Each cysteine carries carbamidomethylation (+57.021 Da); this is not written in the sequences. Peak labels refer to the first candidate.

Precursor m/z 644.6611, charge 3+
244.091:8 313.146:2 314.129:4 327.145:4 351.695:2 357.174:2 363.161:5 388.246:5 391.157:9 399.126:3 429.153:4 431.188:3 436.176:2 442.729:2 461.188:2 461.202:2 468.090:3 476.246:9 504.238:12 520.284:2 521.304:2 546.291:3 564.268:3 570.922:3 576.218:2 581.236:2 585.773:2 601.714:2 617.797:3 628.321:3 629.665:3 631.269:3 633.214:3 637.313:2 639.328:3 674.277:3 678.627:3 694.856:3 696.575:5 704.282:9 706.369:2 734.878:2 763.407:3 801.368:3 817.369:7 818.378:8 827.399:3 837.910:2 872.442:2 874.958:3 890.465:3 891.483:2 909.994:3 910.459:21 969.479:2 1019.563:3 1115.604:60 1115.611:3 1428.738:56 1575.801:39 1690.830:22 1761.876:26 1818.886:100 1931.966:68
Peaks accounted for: 890.465 is y8; 1115.611 is y10 +PK; 1428.738 is y13 +PTD; 1575.801 is y14 +F; 1690.830 is y15 +D; 1761.876 is y16 +A; 1818.886 is y17 +G; 357.174 is b4; 504.238 is b5 +F; 817.369 is b8 +PTD; 801.368 is b15^2; 872.442 is y8-18; 706.369 is y13-17^2; 476.246 is a5; 1931.966 is precursor; 244.091 is internal-GAD; 391.157 is internal-GADF; 431.188 is internal-ADFP; 461.202 is internal-DFPT
Leading candidate: IGADFPTDPKEQ[+0.9840]LMGAIK [0.50]

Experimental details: Enzymatic digestion was performed using trypsin.